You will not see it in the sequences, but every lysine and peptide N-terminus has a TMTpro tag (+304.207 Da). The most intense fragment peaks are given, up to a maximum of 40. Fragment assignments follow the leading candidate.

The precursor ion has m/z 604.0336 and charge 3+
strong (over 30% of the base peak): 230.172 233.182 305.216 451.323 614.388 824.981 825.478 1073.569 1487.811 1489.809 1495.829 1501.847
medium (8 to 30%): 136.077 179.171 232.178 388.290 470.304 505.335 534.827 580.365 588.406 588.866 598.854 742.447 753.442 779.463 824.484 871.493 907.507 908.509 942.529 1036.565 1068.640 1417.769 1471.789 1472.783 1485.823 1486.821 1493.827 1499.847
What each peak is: 451.323: y1 | 614.388: y2 | 742.447: y3 | 871.493: y4 | 942.529: y5 | 1073.569: y6 | 470.304: b3 2+ | 1068.640: b4 | 534.827: b4 2+ | 598.854: b5 2+ | 136.077: imm. Y | 305.216: intact tag
Candidate sequences: {"KMAEQYK": "high, 99%"}
Mods: only the fixed ones
Monoisotopic mass: 1809.0640 Da
Share of listed intensity explained: 29%
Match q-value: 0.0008
Neutral mass: 1809.079 Da

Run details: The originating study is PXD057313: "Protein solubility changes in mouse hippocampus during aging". The sample was taken from Mus musculus. The proteins were cleaved with trypsin. Acquired on Orbitrap Exploris 480 with HCD.